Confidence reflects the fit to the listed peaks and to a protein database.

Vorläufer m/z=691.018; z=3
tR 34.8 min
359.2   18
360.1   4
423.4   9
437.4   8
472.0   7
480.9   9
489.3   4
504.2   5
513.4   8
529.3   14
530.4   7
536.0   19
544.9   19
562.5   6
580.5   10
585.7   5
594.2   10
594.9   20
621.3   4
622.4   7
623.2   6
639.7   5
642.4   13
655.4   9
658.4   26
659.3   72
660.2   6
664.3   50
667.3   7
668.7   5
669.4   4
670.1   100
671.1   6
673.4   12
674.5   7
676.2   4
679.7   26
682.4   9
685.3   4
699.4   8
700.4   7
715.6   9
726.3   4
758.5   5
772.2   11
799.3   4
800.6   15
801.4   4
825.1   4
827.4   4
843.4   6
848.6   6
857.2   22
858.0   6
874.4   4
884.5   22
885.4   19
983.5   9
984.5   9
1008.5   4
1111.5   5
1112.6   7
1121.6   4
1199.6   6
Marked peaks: 359.2 y_3 +PSR, 529.3 y_5 +GI, 642.4 y_6 +I, 699.4 y_7 +G, 827.4 y_8 +Q, 884.5 y_9 +G, 983.5 y_10 +V, 1111.5 y_11 +Q, 437.4 b_5++, 480.9 b_6++ +S, 544.9 b_7++ +Q, 715.6 b_11++, 772.2 b_12++ +I, 800.6 b_13++ +G, 857.2 b_14++ +I, 682.4 y_7-NH3, 659.3 y_13-H2O++, 594.2 b_8++ or a_3, 360.1 y_3 isotope
Peptide: [TMT6plex]-NMM[Oxidation]NHSQVGQGIGIPSR
Reliability: likely
Also possible: [TMT6plex]-NM[Oxidation]MNHSQVGQGIGIPSR, unlikely
Positional isomers that this scan does not fully resolve.
Source protein: CCR4-NOT transcription complex subunit 2 (CNOT2, Q9NZN8) | Residues: 138-154 | Precursor neutral mass: 2070.032 Da

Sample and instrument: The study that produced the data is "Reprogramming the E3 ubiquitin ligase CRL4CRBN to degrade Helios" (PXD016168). The material is from Homo sapiens. The study develops small-molecule molecular glues that reprogram the CRL4-CRBN E3 ligase to degrade the Treg transcription factor Helios. Global proteomics in Jurkat cells treated with DMSO (triplicate) or 1 µM of compound ALV1 or ALV2 for 4 hours assesses degradation selectivity, with all conditions multiplexed in one TMT 11-plex pool analysed as 24 fractions. Experimental condition: run type: fraction series; strain: Jurkat; material: cells; health: T-cell acute lymphoblastic leukemia cell line; time: 4 hours; tmt channels: vehicle (DMSO) x3, ALV1 1 µM, ALV2 1 µM; fraction: 6. Proteolysis: trypsin. Fragmentation: CID; instrument: Orbitrap Fusion Lumos. Low-resolution MS/MS; allow 0.5 m/z on fragment masses.